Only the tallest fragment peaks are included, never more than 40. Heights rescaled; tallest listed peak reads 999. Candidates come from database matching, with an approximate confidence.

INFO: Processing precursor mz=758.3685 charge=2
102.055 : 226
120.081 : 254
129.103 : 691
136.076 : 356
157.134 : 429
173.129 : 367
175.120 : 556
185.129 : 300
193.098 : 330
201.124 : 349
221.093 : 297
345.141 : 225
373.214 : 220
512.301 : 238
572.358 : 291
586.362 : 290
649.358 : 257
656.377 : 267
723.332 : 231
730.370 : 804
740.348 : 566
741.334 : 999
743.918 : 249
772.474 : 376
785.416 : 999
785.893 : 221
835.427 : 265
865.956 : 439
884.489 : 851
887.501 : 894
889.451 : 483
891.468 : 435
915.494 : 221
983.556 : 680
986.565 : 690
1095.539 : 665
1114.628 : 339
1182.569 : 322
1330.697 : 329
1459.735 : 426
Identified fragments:
373.214: y3 +PEK
835.427: y7
1095.539: y9 +PY
1182.569: y10 +S
221.093: b2 +GY
129.103: y1-H2O
193.098: a2
102.055: imm(E)
120.081: imm(F)
136.076: imm(Y)
Match: GYLSPYFVTDPEK
Estimated probability: 90%
PTMs: none
Elemental formula: C72H102N14O22
Calculated mass: 1514.7293 Da
Bond coverage: 5 of 12
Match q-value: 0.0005
From protein: Chaperonin GroEL (groEL, Q72AL6)
Position in protein: 198-210
Precursor neutral mass: 1514.722 Da
Another precursor seems to contribute: AISEQVDSIVQAVR, 2+, precursor 757.92. Ions: y1 175.120, b2 185.129, y7 772.474, y8 887.501, y9 986.565, y10 1114.628, y12 1330.697

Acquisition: Species in the dataset: Nitratidesulfovibrio vulgaris str. Hildenborough and Methanococcus maripaludis S2. Experimental condition: material: whole cells; medium: CCMA medium, anaerobic, 37 °C; time: stationary phase. Digestion of the proteins employed trypsin. Data were collected with HCD fragmentation on Orbitrap Exploris 480.